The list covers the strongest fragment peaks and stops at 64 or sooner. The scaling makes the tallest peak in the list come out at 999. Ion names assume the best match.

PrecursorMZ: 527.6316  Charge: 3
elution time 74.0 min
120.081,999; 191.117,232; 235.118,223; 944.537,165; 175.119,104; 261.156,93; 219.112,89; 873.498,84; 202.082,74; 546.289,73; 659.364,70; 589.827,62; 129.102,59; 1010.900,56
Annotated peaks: 261.156 (y3 +GGK); 546.289 (y6 +AVD); 659.364 (y7 +I); 873.498 (y9 +TL); 944.537 (y10 +A); 589.827 (y12^2 +PH); 219.112 (b2 +FA); 129.102 (y1-H2O); 191.117 (a2); 235.118 (internal PH); 120.081 (immonium F)
Top hit: FAAIPHATLIAVDGGK
Estimated confidence: 90%
Other possibilities: none found
Modifications: none | Formula: C73H117N19O20 | Precursor mass error: +0.5 ppm | Bonds covered: 7 of 15 | Precursor neutral mass: 1579.873 Da | Residues the ladder does not order: F1-A2, A3-I4, P5-H6, T8-L9, A11-D13, G14-K16

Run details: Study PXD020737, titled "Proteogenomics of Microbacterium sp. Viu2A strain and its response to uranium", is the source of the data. This one is from Microbacterium sp. Recorded for this sample: strain: Viu2A. Enzyme: trypsin. The instrument was Q Exactive HF.